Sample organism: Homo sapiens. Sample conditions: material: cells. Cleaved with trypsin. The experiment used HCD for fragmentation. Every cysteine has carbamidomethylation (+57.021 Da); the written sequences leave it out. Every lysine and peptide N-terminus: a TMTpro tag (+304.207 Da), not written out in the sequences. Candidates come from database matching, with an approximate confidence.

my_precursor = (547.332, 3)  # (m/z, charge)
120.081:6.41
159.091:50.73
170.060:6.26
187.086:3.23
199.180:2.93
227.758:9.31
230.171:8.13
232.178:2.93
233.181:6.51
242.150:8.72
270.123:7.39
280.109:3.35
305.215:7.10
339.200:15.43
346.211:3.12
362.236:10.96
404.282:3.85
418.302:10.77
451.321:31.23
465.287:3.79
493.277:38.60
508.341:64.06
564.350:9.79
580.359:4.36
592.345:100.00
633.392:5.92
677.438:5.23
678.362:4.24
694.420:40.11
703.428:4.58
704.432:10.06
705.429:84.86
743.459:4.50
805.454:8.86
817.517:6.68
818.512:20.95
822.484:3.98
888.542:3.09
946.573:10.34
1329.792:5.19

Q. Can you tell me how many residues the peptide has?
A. 9 residues long.

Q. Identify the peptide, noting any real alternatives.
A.
- GMVILQWGK (confidence 99%)

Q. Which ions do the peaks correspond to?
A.
- immonium W, 159.09
- LQ internal, 242.15
- cleaved tag, 305.22
- y3-NH3^2+, 339.20
- b1, 362.24
- y1, 451.32
- b2, 493.28
- y2, 508.34
- a3, 564.35
- b3, 592.35
- a4, 677.44
- y3, 694.42
- b4, 705.43
- y4-NH3, 805.45
- b5, 818.51
- y4, 822.48
- b6, 946.57

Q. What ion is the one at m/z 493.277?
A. m/z 493.277 is assigned as b2, that is, the first 2 residues (GM), charge 1+.

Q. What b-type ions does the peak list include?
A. b1, b2, b3, b4, b5 and b6.

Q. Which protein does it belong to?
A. F-box only protein 30 (FBXO30, Q8TB52), residues 655 to 663.